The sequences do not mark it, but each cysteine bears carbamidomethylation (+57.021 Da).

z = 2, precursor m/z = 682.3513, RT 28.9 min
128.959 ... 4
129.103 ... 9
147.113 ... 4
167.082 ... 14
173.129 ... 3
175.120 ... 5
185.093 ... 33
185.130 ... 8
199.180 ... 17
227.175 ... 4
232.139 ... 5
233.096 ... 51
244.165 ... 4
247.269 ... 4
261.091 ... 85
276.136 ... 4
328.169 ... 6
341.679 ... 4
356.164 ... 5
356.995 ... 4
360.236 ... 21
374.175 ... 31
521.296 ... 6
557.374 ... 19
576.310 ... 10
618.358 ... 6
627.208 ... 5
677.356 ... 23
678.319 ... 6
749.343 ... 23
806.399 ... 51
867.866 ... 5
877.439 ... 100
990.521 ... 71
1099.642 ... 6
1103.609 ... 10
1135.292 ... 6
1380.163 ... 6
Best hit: EMIIAETSEGRK [99%]
Modifications: none | Monoisotopic mass: 1362.6813 Da | Precursor mass error: +4.9 ppm | Share of listed intensity explained: 74%
Fragment matches: 877.44: y8, 261.09: b2, 990.52: y9, 806.40: y7, 233.10: a2, 374.18: b3, 677.36: y6, 360.24: y3, 199.18: int. II-CO, 576.31: y5, 1103.61: y10, 129.10: y1-H2O, 185.13: int. IA, 356.16: b3-H2O, 147.11: y1, 227.18: int. II

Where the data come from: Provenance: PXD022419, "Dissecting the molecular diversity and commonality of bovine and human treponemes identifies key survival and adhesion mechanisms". The sample: material: cell pellet. Proteins were digested with trypsin. The measurements were made on Q Exactive.